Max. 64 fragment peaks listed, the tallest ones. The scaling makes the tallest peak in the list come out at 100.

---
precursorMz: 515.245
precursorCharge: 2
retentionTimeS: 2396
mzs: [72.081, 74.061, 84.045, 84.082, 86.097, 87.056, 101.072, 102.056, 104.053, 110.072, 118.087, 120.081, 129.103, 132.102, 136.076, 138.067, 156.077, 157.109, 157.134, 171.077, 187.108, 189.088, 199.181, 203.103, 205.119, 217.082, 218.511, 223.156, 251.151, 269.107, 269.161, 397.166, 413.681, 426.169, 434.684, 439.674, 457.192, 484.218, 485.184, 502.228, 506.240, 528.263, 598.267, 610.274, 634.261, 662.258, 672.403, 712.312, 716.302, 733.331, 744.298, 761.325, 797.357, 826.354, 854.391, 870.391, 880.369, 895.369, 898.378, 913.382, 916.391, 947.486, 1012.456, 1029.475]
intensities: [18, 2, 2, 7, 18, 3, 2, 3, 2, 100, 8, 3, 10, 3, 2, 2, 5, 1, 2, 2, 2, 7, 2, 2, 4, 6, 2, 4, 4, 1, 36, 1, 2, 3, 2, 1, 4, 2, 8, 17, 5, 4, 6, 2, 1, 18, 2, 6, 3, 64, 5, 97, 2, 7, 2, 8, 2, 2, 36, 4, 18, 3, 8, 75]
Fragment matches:
132.102 → y1
269.161 → y2
528.263 → y5
502.228 → b4
662.258 → b6
761.325 → b7
898.378 → b8
251.151 → y2-H2O
484.218 → b4-H2O
744.298 → b7-NH3
880.369 → b8-H2O
634.261 → a6
733.331 → a7
870.391 → a8
506.240 → p-H2O²⁺
1029.475 → p
189.088 → int. TD-CO
217.082 → int. TD
397.166 → int. CGVH
72.081 → imm(V)
74.061 → imm(T)
84.045 → imm(E-H2O)
86.097 → imm(L/I)
102.056 → imm(E)
110.072 → imm(H)
Shortlist:
1. RETDCGVHI, probability 0.99
Chemical formula: C41H68N14O15S; Calculated monoisotopic mass: 1028.4709 Da; Bonds covered: 4 of 8; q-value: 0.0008

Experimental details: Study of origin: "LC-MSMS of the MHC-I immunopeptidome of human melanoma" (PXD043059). Organism: Homo sapiens. Recorded for this sample: extract: MHC class I immunoprecipitated peptides. Data were acquired on peptides that had not been treated with a protease. The spectra were recorded on orbitrap.